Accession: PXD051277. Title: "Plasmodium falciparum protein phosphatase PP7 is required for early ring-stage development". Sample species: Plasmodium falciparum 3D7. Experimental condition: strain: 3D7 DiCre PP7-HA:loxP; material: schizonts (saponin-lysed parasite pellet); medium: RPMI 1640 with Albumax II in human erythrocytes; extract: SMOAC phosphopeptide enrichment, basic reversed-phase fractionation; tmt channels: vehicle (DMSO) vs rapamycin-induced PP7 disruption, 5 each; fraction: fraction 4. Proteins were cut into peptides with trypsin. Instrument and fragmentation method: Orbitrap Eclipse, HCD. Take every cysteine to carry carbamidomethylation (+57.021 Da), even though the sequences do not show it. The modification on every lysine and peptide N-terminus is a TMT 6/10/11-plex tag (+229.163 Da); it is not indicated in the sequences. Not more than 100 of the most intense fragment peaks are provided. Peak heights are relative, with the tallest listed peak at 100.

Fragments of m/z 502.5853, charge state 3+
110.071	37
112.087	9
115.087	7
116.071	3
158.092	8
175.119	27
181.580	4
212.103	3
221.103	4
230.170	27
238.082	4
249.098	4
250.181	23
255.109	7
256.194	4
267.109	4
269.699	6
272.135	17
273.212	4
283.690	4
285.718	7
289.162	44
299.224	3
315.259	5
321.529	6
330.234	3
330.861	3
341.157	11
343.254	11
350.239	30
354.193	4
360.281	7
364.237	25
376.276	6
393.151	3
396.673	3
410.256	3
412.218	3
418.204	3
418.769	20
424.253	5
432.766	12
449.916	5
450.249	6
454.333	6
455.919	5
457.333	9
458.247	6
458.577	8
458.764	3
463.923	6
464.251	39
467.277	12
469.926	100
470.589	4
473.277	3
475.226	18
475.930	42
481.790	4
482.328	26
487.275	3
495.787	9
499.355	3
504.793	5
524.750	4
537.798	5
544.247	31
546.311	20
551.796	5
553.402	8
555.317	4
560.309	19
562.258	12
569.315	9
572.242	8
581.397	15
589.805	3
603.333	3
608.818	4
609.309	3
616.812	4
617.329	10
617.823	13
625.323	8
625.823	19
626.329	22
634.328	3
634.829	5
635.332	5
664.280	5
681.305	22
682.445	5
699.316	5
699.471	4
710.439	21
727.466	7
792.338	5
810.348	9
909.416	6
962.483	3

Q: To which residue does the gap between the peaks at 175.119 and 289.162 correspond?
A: The spacing comes out at 114.043. That corresponds to asparagine (N), residue mass 114.043.

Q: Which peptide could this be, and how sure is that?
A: LRVEHS[Phospho]GENR (high, 99%)

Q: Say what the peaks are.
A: 110.071 [imm(H)] | 112.087 [imm(R-NH3)] | 158.092 [y1-NH3] | 175.119 [y1] | 230.170 [tag ion] | 249.098 [internal-EH-H2O] | 250.181 [b2^2] | 267.109 [internal-EH] | 272.135 [y2-NH3] | 289.162 [y2] | 315.259 [a1] | 341.157 [y6-H3PO4^2] | 343.254 [b1] | 364.237 [b4^2] | 418.204 [y3] | 424.253 [b5-NH3^2] | 432.766 [b5^2] | 467.277 [b6-H3PO4^2] | 469.926 [parent-H3PO4^3] | 475.226 [y4] | 482.328 [b2-NH3] | 495.787 [b7-H3PO4^2] | 499.355 [b2] | 544.247 [y5-H3PO4] | 560.309 [b8-H3PO4^2] | 581.397 [b3-NH3] | 617.329 [b9-H3PO4^2] | 681.305 [y6-H3PO4] | 699.471 [a4] | 710.439 [b4-NH3] | 727.466 [b4] | 810.348 [y7-H3PO4] | 909.416 [y8-H3PO4]

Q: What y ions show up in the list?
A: y1, y2, y3 and y4.